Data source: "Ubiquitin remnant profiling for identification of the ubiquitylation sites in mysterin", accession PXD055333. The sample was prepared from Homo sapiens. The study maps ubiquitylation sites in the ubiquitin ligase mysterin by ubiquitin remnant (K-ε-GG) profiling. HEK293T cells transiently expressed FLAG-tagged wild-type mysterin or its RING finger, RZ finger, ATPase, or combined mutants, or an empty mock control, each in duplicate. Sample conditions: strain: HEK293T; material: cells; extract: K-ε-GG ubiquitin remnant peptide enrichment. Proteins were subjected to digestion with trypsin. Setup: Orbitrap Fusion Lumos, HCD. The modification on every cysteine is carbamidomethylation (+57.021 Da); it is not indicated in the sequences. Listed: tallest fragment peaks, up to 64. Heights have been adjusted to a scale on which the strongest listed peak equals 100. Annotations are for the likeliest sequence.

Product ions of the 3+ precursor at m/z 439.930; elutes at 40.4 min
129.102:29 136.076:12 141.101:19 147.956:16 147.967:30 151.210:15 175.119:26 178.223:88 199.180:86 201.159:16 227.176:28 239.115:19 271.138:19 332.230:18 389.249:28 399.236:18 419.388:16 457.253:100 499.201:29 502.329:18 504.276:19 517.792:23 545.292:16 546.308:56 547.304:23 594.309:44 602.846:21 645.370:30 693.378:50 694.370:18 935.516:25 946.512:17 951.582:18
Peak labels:
- y1, 175.119
- y4, 457.253
- y5, 594.309
- y6, 693.378
- y7, 935.516
- y8 2+, 517.792
- y9 2+, 546.308
- y10 2+, 602.846
- b2, 227.176
- a2, 199.180
- int GVK(gg), 399.236
Ranking:
#1 IIGVK(gg)VHPGQR, probability 0.99
Modified residues: a diglycine remnant of ubiquitin on K5; Elemental formula: C58H100N20O15; Theoretical neutral mass: 1316.7677 Da; Backbone bonds with an ion: 8 of 10; Protein: Extended synaptotagmin-1 (ESYT1, Q9BSJ8); Protein positions: 193-203; Precursor neutral mass: 1316.768 Da; Order not shown by the fragments: P8-Q10